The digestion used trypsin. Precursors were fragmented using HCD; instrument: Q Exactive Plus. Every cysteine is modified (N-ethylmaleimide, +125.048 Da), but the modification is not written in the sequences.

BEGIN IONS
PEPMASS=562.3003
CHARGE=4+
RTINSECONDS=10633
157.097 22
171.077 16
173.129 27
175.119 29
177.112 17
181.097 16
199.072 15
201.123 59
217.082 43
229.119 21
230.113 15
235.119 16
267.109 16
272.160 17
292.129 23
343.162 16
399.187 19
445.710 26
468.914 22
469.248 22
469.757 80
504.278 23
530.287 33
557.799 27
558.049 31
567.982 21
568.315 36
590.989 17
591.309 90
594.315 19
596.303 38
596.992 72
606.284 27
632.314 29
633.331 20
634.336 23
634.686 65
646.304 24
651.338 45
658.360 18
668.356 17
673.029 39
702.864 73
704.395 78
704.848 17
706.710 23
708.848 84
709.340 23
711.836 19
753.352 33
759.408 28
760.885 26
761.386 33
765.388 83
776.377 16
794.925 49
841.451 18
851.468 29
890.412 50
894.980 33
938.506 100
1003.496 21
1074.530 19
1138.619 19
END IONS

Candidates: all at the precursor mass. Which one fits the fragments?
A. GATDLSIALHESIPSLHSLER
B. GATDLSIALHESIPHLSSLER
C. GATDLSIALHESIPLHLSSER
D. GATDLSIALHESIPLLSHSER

Candidate B. For the b and y ions, the match counts are 20 for A, 22 for B, 20 for C and 19 for D.

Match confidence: high
Fragment assignments: y1 +R 175.119, y4 +SLE 504.278, y5 +S 591.309, y6 +L 704.395, y7 +H 841.451, y8 +P 938.506, y8 2+ 469.757, y10 +SI 1138.619, y11 2+ +E 634.336, y12 2+ +H 702.864, y12 3+ 468.914, y13 2+ +L 759.408, y14 2+ +A 794.925, y14 3+ 530.287, y15 2+ +I 851.468, y15 3+ 567.982, y16 2+ +S 894.980, y16 3+ 596.992, y17 3+ +L 634.686, y18 3+ +D 673.029, y19 3+ +T 706.710, b3 +GAT 230.113, p-H2O 4+ 557.799, p-NH3 4+ 558.049, LS-CO internal 173.129, TD-H2O internal 199.072, LS internal 201.123, TD internal 217.082, DL internal 229.119, PH internal 235.119, HE internal 267.109, SIA internal 272.160, y12 3+ isotope 469.248, y15 3+ isotope 568.315